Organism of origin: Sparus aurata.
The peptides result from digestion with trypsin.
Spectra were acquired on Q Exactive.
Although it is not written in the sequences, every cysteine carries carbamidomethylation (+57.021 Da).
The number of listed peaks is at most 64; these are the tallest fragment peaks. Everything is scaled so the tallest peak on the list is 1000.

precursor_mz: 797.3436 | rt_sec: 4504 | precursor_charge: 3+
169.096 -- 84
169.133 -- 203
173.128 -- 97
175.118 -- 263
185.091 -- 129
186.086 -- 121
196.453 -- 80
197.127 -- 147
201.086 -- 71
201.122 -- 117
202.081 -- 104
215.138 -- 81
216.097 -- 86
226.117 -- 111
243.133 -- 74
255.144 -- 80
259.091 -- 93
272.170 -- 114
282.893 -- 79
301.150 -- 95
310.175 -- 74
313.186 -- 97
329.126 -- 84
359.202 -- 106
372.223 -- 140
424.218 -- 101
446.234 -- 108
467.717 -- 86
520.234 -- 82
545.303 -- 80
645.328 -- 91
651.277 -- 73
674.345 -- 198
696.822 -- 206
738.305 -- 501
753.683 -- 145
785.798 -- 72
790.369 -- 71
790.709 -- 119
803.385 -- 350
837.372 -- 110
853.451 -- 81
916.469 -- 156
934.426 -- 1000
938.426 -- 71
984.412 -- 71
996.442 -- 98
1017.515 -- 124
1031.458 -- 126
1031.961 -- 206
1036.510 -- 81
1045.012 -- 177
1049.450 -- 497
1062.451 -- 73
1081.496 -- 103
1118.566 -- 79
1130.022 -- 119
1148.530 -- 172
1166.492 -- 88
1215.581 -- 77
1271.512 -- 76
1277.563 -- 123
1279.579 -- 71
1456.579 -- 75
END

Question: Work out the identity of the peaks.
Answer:
y8	934.43
y6	738.31
y9	1049.45
y1	175.12
y10	1148.53
y11	1277.56
b2	186.09
int(GPA)	226.12
y7	837.37
y8(2+)	467.72
int(PAC)	329.13
y4	520.23
a3	255.14
y5	651.28
b11	984.41

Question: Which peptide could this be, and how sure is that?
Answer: NAPACSGPASAEEVDPVSMEESR, probability 99%
Likely co-fragmented peptide: NSVTSRPLEGETTTLEEVSSPR/3 at m/z 797.06, with b2 202.08, y2 272.17, b3 301.15, y3 359.20, y4 446.23, y5 545.30, b6 645.33, y6 674.35, y7 803.39, y8 916.47, y9 1017.52, y10 1118.57